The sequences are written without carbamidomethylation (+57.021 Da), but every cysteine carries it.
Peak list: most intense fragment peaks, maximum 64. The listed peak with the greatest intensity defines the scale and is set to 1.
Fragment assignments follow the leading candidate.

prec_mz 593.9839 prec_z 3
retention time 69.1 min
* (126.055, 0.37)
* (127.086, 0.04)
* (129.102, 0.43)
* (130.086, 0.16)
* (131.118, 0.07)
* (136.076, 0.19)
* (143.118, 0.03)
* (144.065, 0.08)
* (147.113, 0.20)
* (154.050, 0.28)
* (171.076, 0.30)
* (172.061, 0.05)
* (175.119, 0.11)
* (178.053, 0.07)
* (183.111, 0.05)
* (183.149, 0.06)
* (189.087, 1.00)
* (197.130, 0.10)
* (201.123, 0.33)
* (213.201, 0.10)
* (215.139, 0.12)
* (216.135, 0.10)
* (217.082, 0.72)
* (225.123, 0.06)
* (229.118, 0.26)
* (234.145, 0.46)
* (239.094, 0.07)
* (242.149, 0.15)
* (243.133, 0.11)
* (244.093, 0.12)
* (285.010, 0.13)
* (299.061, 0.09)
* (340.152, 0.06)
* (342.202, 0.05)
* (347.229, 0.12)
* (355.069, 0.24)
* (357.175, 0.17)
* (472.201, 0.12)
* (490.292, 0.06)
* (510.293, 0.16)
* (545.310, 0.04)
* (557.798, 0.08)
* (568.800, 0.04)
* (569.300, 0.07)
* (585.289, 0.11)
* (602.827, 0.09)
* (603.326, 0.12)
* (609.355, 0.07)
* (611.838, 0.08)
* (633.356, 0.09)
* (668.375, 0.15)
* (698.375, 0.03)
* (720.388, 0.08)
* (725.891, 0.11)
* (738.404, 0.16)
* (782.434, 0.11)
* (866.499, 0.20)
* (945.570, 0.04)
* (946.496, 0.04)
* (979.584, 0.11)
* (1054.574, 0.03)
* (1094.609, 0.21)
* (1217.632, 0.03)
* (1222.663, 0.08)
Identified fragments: {"y(1)": 147.113, "y(2)": 234.145, "y(3)": 347.229, "y(4)": 510.293, "y(5)": 609.355, "y(6)": 738.404, "y(7)": 866.499, "y(8)": 979.584, "y(8)++": 490.292, "y(9)": 1094.609, "y(10)": 1222.663, "y(10)++": 611.838, "y(11)++": 668.375, "y(12)++": 725.891, "y(13)++": 782.434, "b(2)": 217.082, "y(1)-H2O": 129.102, "y(1)-NH3": 130.086, "y(2)-H2O": 216.135, "y(6)-H2O": 720.388, "y(10)-H2O++": 602.827, "y(10)-NH3++": 603.326, "a(2)": 189.087, "int(LS-H2O)": 183.111, "int(LS)": 201.123, "int(EI-CO)": 215.139, "int(EI-H2O)": 225.123, "int(ID)": 229.118, "int(LQ)": 242.149, "int(EI)": 243.133, "int(QD)": 244.093, "int(IDL)": 342.202, "int(DLQ)": 357.175, "int(DLQD)": 472.201, "Imm-Y": 136.076}
Suggested sequence: SEIDLQDIKEVYLSK - 0.99
Calculated monoisotopic mass: 1778.9302 Da
Precursor mass error: -0.2 ppm
Explained intensity: 70%
Cleavages seen: 13 of 14
Precursor neutral mass: 1778.930 Da
Order taken from the database: S1-E2

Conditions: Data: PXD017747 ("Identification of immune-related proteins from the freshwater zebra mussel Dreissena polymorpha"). Taxon: Dreissena polymorpha. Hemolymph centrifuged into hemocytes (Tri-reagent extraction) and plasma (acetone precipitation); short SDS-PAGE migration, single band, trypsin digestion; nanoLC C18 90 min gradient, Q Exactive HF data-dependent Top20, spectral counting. Proteins were digested with trypsin. Source instrument: Q Exactive HF.